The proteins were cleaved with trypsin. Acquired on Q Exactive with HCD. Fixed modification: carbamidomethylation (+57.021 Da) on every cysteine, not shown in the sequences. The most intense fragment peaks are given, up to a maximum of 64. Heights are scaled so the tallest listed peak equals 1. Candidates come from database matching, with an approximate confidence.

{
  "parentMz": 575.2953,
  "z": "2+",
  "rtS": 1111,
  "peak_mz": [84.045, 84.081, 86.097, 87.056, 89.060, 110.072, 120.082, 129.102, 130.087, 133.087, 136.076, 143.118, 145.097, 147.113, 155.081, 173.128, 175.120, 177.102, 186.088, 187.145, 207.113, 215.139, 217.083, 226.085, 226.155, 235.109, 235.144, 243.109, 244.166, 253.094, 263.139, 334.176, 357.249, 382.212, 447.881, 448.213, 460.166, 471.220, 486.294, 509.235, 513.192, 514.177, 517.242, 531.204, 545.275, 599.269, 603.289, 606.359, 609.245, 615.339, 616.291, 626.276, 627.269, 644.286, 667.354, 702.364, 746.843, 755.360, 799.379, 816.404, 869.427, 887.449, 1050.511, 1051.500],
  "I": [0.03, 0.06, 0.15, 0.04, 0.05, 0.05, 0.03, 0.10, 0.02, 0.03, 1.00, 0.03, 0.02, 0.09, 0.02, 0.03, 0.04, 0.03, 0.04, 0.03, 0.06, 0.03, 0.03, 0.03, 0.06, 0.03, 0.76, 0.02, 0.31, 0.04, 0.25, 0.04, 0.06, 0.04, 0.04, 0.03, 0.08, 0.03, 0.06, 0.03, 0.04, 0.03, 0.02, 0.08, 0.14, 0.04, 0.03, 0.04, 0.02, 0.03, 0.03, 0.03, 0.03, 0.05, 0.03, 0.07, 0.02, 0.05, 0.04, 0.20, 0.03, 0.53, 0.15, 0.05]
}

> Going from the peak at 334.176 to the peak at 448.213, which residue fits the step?
A gap of 114.037 fits asparagine (N), residue mass 114.043.

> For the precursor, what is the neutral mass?
In daltons, 1148.576, from (m/z − 1.00728) × 2.

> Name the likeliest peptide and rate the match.
VYANSEELPK (firm)

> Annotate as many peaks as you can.
147.113: y1; 244.166: y2; 357.249: y3; 486.294: y4; 615.339: y5; 702.364: y6; 816.404: y7; 887.449: y8; 1050.511: y9; 263.139: b2; 334.176: b3; 448.213: b4; 129.102: y1-H2O; 130.087: y1-NH3; 226.155: y2-H2O; 799.379: y7-NH3; 869.427: y8-H2O; 517.242: b5-H2O; 235.144: a2; 186.088: AN internal; 207.113: YA-CO internal; 217.083: SE internal; 235.109: YA internal; 460.166: NSEE internal; 84.045: imm(E-H2O); 84.081: imm(K-NH3); 86.097: imm(L/I); 87.056: imm(N); 136.076: imm(Y)